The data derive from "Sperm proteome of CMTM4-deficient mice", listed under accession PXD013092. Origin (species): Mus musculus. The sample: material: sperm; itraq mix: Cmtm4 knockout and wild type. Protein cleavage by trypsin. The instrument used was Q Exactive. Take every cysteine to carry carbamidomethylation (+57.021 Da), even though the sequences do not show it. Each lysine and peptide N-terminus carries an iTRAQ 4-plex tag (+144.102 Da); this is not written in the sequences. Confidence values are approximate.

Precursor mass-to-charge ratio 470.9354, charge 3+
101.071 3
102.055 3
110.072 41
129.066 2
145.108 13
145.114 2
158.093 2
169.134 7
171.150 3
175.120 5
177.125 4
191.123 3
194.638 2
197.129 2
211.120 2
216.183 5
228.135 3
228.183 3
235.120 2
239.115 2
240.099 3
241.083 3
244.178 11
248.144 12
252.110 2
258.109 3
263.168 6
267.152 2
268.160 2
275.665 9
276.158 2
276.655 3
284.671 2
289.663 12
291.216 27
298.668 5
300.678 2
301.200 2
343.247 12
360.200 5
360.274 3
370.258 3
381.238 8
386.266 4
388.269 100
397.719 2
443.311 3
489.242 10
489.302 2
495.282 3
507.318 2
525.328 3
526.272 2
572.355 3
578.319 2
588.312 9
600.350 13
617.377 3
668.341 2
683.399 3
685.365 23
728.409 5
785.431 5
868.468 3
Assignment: VVQEQGTHPK
Confidence in the match: high, 99%
Modifications: only the fixed ones
Theoretical neutral mass: 1409.7870 Da
Bonds covered: 8 of 9
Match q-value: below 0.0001
Protein's organism: Mus musculus
Stretches of unproven order: Q3-E4
Peak assignments:
imm. Q 101.071
imm. E 102.055
imm. H 110.072
y2^2 194.638
internal TH-CO 211.120
a1 216.183
internal VQ 228.135
internal HP 235.120
internal TH 239.115
internal QE-H2O 240.099
b1 244.178
internal QE 258.109
y3^2 263.168
y1 291.216
b2 343.247
y2-H2O 370.258
y2 388.269
y6-NH3^2 397.719
a3 443.311
y3-H2O 507.318
y3 525.328
y8-NH3^2 526.272
a4 572.355
b4 600.350
y5 683.399
b5 728.409
b6 785.431
b7-H2O 868.468